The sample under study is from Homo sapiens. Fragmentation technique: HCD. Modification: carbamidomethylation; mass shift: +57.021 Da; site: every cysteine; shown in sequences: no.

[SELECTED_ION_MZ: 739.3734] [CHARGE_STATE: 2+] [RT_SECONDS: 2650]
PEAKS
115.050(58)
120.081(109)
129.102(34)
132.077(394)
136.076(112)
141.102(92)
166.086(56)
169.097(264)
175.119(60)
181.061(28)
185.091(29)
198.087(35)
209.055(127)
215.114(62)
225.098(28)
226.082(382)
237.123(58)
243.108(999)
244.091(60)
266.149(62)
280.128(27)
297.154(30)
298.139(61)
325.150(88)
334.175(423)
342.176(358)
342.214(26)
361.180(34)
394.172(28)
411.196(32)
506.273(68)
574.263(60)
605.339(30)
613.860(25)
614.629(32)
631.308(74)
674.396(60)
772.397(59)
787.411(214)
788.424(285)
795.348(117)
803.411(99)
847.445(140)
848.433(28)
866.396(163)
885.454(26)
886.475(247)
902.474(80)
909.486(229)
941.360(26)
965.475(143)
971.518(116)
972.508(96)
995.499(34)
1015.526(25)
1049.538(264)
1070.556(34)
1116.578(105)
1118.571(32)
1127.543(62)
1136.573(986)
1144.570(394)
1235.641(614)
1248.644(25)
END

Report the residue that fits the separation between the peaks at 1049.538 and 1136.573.
Gap: 87.035 | Match: serine (S) | Residue mass: 87.032

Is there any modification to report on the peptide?
No, there is none to report.

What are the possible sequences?
NQVSYVRPAEPAF [0.99]

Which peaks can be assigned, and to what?
* 243.108 = b2+
* 1136.573 = y10+
* 1235.641 = y11+
* 334.175 = y3+
* 1144.570 = b10+
* 226.082 = b2-NH3+
* 342.176 = b3+
* 169.097 = internal PA
* 1049.538 = y9+
* 886.475 = y8+
* 787.411 = y7+
* 847.445 = b7+
* 136.076 = Imm-Y
* 120.081 = Imm-F
* 1116.578 = a10+
* 141.102 = internal PA-CO
* 325.150 = b3-NH3+
* 631.308 = y6+
* 506.273 = internal SYVR
* 1127.543 = b10-NH3+
* 215.114 = a2+
* 298.139 = internal PAE
* 574.263 = b5-H2O+
* 237.123 = y2+
* 166.086 = y1+
* 411.196 = b4-H2O+
* 1118.571 = y10-H2O+
* 225.098 = b2-H2O+
* 280.128 = internal PAE-H2O
* 1015.526 = b9+